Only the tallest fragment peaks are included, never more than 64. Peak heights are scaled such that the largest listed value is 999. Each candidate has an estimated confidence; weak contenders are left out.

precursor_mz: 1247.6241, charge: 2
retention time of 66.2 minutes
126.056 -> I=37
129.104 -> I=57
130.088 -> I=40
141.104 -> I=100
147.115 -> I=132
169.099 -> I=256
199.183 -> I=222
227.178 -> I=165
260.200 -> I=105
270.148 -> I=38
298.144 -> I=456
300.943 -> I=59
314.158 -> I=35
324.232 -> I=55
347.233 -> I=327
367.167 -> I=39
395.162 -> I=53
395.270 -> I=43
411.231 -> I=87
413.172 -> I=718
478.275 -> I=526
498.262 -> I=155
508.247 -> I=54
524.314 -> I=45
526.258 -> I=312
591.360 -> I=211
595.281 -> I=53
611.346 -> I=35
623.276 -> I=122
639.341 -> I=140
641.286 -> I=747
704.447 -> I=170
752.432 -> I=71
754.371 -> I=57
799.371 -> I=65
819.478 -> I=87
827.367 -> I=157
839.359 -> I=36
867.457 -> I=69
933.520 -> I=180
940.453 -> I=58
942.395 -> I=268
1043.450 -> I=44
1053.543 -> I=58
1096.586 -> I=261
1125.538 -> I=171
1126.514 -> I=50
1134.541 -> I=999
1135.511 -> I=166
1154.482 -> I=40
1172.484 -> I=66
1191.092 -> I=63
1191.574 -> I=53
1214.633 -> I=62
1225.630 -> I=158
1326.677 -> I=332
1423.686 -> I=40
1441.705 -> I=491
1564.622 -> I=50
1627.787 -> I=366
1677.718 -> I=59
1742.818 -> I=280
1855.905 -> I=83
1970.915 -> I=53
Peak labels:
147.115	y1 +K
260.200	y2 +I
347.233	y3 +S
478.275	y4 +M
591.360	y5 +I
704.447	y6 +L
819.478	y7 +D
933.520	y8 +N
1096.586	y9 +Y
1225.630	y10 +E
1326.677	y11 +T
1441.705	y12 +D
1627.787	y13 +W
1742.818	y14 +D
1855.905	y15 +L
1970.915	y16 +D
1134.541	y19 2+ +PAE
227.178	b2 +IL
324.232	b3 +P
395.270	b4 +A
524.314	b5 +E
639.341	b6 +D
752.432	b7 +L
867.457	b8 +D
1053.543	b9 +W
129.104	y1-H2O
130.088	y1-NH3
1423.686	y12-H2O
1125.538	y19-H2O 2+
199.183	a2
611.346	a6
141.104	internal PA-CO
169.099	internal PA
298.144	internal PAE
411.231	internal LPAE
413.172	internal PAED
526.258	internal PAEDL
641.286	internal PAEDLD
Likeliest peptide: ILPAEDLDWDTEYNDLIMSIK
Certainty: confident
Modified residues: none | Precursor error: +14.1 ppm | Explained intensity: 82% | Backbone bonds with an ion: 19 of 20 | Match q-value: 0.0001 | From protein: Gamma-glutamyl phosphate reductase (proA, A0A9Q3XVQ5) | Residues the ladder does not order: none

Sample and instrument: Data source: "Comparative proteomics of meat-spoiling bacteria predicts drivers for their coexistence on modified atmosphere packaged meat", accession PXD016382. Recorded for this sample: material: bacterial cells; medium: meat simulation medium; time: exponential growth phase. The sample was digested using trypsin. Fragmentation by HCD; spectra measured on Q Exactive HF-X.